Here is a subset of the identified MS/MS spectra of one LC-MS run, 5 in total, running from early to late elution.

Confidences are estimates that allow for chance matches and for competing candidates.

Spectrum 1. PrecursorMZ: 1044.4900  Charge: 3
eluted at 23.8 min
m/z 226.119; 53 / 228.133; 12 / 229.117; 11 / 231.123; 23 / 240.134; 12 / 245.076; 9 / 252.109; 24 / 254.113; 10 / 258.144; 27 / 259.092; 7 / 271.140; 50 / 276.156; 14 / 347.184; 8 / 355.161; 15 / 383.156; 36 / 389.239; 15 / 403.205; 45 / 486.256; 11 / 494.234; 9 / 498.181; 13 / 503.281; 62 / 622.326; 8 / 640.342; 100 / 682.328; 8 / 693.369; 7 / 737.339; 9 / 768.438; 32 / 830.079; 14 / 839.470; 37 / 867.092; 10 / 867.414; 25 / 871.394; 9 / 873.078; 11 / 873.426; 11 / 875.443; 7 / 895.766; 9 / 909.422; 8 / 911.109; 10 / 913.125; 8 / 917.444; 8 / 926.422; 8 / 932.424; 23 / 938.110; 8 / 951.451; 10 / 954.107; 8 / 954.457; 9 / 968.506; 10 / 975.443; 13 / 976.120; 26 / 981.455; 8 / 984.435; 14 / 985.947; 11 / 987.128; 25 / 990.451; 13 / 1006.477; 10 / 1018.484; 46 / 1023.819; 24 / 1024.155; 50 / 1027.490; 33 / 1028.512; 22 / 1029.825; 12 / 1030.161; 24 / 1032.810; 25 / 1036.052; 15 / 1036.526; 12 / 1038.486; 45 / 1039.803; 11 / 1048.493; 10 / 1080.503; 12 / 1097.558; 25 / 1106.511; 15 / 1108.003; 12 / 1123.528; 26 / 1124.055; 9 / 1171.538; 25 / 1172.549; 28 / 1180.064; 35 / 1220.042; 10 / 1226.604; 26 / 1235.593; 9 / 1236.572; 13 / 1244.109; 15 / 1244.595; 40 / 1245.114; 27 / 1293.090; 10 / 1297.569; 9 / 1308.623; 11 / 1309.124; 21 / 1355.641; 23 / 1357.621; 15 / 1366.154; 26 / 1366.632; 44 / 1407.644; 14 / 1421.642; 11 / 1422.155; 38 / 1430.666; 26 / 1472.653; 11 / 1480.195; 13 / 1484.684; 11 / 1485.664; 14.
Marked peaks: 276.156 -> y2, 389.239 -> y3, 503.281 -> y4, 640.342 -> y5, 768.438 -> y6, 839.470 -> y7, 968.506 -> y8, 1097.558 -> y9, 1226.604 -> y10, 1355.641 -> y11, 1484.684 -> y12, 1180.064 -> y19^2, 1244.109 -> y20^2, 1308.623 -> y21^2, 1366.154 -> y22^2, 1430.666 -> y23^2, 954.107 -> y23^3, 1480.195 -> y24^2, 271.140 -> b2, 258.144 -> y2-H2O, 486.256 -> y4-NH3, 622.326 -> y5-H2O, 1171.538 -> y19-NH3^2, 1235.593 -> y20-NH3^2, 1357.621 -> y22-NH3^2, 1421.642 -> y23-H2O^2, 1422.155 -> y23-NH3^2, 254.113 -> b2-NH3, 383.156 -> b3-NH3, 498.181 -> b4-NH3, 1038.486 -> precursor-NH3^3, 494.234 -> internal HNLE, 1309.124 -> y21^2 iso1
Peptide call: (+43.01)-QVEDEKNSFREQLEEEEEAKHNLEK picked at isotope +1
Estimated confidence: 90%
PTMs: carbamylation on the N-terminus
Source protein: Myosin-9 (MYH9, P35579)

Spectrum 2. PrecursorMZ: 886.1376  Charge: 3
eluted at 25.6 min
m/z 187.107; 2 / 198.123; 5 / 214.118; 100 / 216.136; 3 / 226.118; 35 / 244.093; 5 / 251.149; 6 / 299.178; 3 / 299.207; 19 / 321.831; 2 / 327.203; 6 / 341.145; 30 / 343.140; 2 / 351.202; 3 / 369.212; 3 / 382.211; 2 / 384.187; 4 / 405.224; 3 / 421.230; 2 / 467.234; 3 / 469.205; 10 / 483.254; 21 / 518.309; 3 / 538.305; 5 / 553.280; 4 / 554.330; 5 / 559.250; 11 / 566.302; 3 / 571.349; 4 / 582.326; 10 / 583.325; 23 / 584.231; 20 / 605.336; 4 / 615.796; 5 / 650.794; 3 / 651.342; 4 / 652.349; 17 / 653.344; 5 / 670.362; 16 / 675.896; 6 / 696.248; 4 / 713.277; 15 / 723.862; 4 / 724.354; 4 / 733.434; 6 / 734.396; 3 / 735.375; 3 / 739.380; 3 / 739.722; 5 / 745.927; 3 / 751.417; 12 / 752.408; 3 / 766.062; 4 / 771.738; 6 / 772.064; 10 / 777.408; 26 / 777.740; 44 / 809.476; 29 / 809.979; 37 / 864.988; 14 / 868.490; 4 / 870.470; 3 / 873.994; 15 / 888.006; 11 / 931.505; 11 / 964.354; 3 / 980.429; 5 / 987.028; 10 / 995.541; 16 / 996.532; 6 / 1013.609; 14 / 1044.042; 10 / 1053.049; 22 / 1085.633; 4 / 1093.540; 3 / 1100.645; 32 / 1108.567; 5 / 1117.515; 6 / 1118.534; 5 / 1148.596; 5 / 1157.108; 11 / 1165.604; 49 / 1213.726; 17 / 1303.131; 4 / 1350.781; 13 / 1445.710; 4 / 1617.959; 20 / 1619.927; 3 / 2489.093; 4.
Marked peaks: 1013.609 -> y9, 1100.645 -> y10, 1213.726 -> y11, 1350.781 -> y12, 675.896 -> y12^2, 1617.959 -> y15, 809.476 -> y15^2, 873.994 -> y16^2, 931.505 -> y17^2, 995.541 -> y18^2, 1053.049 -> y19^2, 1165.604 -> y21^2, 777.408 -> y21^3, 214.118 -> b2, 327.203 -> b3, 868.490 -> y8-NH3, 864.988 -> y16-H2O^2, 987.028 -> y18-NH3^2, 1044.042 -> y19-H2O^2, 1108.567 -> y20-NH3^2, 1157.108 -> y21-NH3^2, 299.207 -> a3, 198.123 -> internal PQ-CO, 216.136 -> internal SK, 226.118 -> internal PQ, 244.093 -> internal QD, 251.149 -> internal LH, 341.145 -> internal PQD, 405.224 -> internal PGLH, 469.205 -> internal PQDQ, 518.309 -> internal PGLHL, 584.231 -> internal PQDQD, 605.336 -> internal PGLHLS, 713.277 -> internal PQDQDE, 777.740 -> y21^3 iso1, 809.979 -> y15^2 iso1
Peptide call: (+43.01)-LGLPQDQDEPGLHLSKPTSSIRPK
Estimated confidence: 90%
PTMs: carbamylation on the N-terminus
Source protein: Specifically androgen-regulated gene protein (SARG, Q9BW04)

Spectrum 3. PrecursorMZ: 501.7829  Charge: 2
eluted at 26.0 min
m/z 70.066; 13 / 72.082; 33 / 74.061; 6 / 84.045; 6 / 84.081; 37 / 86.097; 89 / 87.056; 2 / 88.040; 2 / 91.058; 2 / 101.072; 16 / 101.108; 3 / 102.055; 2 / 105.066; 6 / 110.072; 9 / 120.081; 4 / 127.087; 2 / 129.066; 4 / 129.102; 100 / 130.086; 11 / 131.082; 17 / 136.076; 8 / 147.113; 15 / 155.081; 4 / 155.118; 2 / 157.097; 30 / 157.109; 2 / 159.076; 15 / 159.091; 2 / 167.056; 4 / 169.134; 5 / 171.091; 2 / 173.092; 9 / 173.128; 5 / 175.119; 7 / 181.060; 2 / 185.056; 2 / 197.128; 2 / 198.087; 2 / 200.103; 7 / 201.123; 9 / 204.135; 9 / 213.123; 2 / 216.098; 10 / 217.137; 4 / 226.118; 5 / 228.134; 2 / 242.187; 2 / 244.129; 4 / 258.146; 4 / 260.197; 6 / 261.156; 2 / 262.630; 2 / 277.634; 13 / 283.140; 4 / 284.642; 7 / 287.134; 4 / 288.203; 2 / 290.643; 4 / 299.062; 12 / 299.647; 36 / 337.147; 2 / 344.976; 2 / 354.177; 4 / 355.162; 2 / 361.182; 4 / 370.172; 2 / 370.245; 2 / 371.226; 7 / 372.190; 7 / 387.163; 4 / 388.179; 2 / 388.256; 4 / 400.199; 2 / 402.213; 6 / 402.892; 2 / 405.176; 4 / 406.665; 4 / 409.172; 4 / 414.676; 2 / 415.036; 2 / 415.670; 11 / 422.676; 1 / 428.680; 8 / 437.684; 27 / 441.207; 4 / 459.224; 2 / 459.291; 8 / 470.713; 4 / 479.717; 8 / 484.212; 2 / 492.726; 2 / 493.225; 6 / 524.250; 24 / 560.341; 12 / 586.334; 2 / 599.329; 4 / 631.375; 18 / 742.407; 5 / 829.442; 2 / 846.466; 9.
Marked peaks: 147.113 -> y1, 260.197 -> y2, 388.256 -> y3, 459.291 -> y4, 560.341 -> y5, 631.375 -> y6, 846.466 -> y8, 157.097 -> b1, 244.129 -> b2, 372.190 -> b3, 130.086 -> y1-NH3, 242.187 -> y2-H2O, 370.245 -> y3-H2O, 371.226 -> y3-NH3, 742.407 -> y7-NH3, 829.442 -> y8-NH3, 226.118 -> b2-H2O, 354.177 -> b3-H2O, 355.162 -> b3-NH3, 129.102 -> a1, 287.134 -> internal SQA, 74.061 -> imm. T, 84.045 -> imm. Q-NH3, 84.081 -> imm. K-NH3, 86.097 -> imm. L/I, 101.072 -> imm. Q, 101.108 -> imm. K
Peptide call: (+43.01)-ISQATAQIK
Estimated confidence: 99%
PTMs: carbamylation on the N-terminus
Source protein: Syntaxin-12 (STX12, Q86Y82)

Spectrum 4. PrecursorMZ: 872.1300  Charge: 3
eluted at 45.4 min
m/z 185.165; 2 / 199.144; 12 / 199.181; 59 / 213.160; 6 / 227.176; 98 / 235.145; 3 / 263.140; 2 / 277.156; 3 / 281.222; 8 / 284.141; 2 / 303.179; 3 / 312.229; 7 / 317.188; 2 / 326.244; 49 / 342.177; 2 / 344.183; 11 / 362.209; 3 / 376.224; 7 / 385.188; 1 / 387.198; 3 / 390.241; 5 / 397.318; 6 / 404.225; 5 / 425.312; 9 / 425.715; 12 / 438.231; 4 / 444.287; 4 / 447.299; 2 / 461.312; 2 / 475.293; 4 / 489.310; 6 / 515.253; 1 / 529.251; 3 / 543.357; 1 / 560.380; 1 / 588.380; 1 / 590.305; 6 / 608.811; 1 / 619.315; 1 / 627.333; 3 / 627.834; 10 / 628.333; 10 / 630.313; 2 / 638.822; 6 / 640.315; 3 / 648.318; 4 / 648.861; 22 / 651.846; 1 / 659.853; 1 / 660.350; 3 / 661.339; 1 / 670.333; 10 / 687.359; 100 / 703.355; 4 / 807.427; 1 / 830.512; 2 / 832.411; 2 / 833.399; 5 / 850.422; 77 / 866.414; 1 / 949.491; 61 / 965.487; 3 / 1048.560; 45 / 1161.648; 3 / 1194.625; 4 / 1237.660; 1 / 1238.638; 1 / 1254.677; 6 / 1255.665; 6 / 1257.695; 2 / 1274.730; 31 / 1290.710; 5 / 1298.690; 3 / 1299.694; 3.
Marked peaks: 303.179 -> y2, 404.225 -> y3, 590.305 -> y4, 687.359 -> y5, 344.183 -> y5^2, 850.422 -> y6, 425.715 -> y6^2, 949.491 -> y7, 1048.560 -> y8, 1161.648 -> y9, 1274.730 -> y10, 387.198 -> y3-NH3, 670.333 -> y5-NH3, 832.411 -> y6-H2O, 833.399 -> y6-NH3, 1257.695 -> y10-NH3, 185.165 -> internal LV-CO, 199.144 -> internal VV, 199.181 -> internal LL-CO, 213.160 -> internal LV, 227.176 -> internal LL, 235.145 -> internal VY-CO, 263.140 -> internal VY, 284.141 -> internal PW, 312.229 -> internal LVV, 326.244 -> internal LLV, 362.209 -> internal VVY, 385.188 -> internal PWT, 425.312 -> internal LLVV, 475.293 -> internal LVVY
Peptide call: (+42.01)-VNVEDAGGETLGRLLVVYPWTQR
Estimated confidence: 90%
PTMs: acetylation on the N-terminus

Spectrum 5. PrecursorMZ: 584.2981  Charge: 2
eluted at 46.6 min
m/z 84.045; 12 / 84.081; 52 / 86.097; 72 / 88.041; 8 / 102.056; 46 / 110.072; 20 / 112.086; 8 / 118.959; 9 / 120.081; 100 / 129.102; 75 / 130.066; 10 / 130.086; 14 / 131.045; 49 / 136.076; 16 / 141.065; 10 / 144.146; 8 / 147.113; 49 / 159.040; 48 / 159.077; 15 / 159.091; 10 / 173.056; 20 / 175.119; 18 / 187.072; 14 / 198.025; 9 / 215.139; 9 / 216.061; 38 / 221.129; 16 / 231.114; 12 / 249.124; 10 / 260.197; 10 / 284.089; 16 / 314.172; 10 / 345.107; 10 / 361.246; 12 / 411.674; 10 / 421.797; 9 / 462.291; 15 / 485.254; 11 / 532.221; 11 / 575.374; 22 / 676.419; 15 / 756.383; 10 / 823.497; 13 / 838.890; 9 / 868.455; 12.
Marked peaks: 147.113 -> y1, 260.197 -> y2, 361.246 -> y3, 462.291 -> y4, 575.374 -> y5, 676.419 -> y6, 823.497 -> y7, 159.040 -> b1, 216.061 -> b2, 345.107 -> b3, 129.102 -> y1-H2O, 130.086 -> y1-NH3, 131.045 -> a1, 159.077 -> internal GE-CO, 187.072 -> internal GE, 215.139 -> internal TL, 221.129 -> internal FT-CO, 231.114 -> internal FT-H2O, 249.124 -> internal FT, 84.045 -> imm. E-H2O, 84.081 -> imm. K-NH3, 86.097 -> imm. L/I, 88.041 -> imm. D, 102.056 -> imm. E, 120.081 -> imm. F
Peptide call: (+43.01)-DGEFTLTTLK
Estimated confidence: 99%
PTMs: carbamylation on the N-terminus
Source protein: PALM2-AKAP2 fusion protein (PALM2AKAP2, Q9Y2D5)

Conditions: The sample under study is from Homo sapiens. Experimental condition: material: lung tissue; clinical group: adjacent non-tumor lung; method: label-free LC-MS/MS, Q Exactive, basic reversed-phase fractionation; fraction: bRPLC fraction 09. Proteolysis: trypsin. Fragmentation used: HCD.